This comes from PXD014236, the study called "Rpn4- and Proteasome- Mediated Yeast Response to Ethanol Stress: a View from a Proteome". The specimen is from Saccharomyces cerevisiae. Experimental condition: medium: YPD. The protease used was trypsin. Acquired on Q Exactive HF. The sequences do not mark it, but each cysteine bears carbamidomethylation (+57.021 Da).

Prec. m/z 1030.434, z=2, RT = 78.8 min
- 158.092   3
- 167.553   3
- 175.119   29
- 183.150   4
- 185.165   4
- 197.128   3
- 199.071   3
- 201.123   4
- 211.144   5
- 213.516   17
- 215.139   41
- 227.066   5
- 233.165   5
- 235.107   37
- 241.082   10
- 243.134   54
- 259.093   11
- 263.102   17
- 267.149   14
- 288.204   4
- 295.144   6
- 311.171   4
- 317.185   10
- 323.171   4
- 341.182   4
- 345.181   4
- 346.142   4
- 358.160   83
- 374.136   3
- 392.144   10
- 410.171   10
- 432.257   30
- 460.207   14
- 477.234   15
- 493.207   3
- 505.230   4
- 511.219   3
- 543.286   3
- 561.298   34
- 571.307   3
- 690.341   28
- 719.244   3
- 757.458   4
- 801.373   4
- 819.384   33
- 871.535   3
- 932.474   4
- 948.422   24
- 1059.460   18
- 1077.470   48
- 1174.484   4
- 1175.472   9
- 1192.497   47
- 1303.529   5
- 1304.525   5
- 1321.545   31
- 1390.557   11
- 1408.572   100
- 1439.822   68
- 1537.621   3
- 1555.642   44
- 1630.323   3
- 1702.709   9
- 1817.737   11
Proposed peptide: LEDFFSEDEEEEESGLR - very high, 99%
Chemical formula: C87H126N20O38
Calculated mass: 2058.8542 Da
Share of listed intensity explained: 82%
Protein: Transcription elongation factor SPT6 (SPT6, P23615)
Organism: Saccharomyces cerevisiae
Order not fixed by the main ion series: L1-E2, S14-G15
Marked peaks:
y1-NH3	158.092
y1	175.119
a2	215.139
internal FS	235.107
internal EE-H2O	241.082
b2	243.134
internal EE	259.093
internal DF	263.102
internal FF-CO	267.149
y2	288.204
internal FF	295.144
b3	358.160
internal EDF-H2O	374.136
internal EDF	392.144
internal DFF	410.171
y4	432.257
a4	477.234
b4	505.230
internal FFSE	511.219
y5-H2O	543.286
y5	561.298
y6	690.341
y7-H2O	801.373
y7	819.384
y8	948.422
y9-H2O	1059.460
y9	1077.470
y10-H2O	1174.484
y10-NH3	1175.472
y10	1192.497
y11-H2O	1303.529
y11-H2O M+1	1304.525
y11	1321.545
y12-H2O	1390.557
y12	1408.572
y13-H2O	1537.621
y13	1555.642
y14	1702.709
y15	1817.737